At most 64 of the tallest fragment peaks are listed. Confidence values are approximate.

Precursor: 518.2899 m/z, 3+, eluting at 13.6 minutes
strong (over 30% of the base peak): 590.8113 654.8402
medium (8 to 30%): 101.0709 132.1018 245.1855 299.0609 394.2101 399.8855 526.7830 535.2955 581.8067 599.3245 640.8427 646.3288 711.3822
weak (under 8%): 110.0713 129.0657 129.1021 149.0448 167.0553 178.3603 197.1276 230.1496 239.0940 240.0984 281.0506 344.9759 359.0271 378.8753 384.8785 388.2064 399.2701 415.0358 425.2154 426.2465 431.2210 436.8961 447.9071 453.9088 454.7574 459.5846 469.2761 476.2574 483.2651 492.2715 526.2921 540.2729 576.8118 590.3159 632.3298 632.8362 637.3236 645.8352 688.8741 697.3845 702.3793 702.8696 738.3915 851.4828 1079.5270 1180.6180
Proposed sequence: TKSQRHLGGSQQLL 99%
PTMs: none
Chemical formula: C65H113N23O21
Mass error: -0.2 ppm
Matched intensity: 58%
Bond coverage: 8 of 13
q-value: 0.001
From protein: Semenogelin-1 (SEMG1, P04279)
Protein positions: 94-107
Organism: Homo sapiens
Cleavage: one end was not made by the enzyme
Marked peaks:
mz,ion
101.0709,Q immonium
110.0713,H immonium
132.1018,y1
230.1496,b2
245.1855,y2
426.2465,b7^2+
454.7574,b8^2+
483.2651,b9^2+
526.7830,b10^2+
581.8067,b11-H2O^2+
590.8113,b11^2+
645.8352,b12-H2O^2+
646.3288,b12-NH3^2+
654.8402,b12^2+
702.3793,y7
702.8696,b13-NH3^2+
711.3822,b13^2+
851.4828,b7
1180.6180,b11

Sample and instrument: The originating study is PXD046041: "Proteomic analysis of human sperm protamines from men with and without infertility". The specimen is from Homo sapiens. Digestion: chymotrypsin. Mass spectrometer used: Orbitrap Fusion Lumos.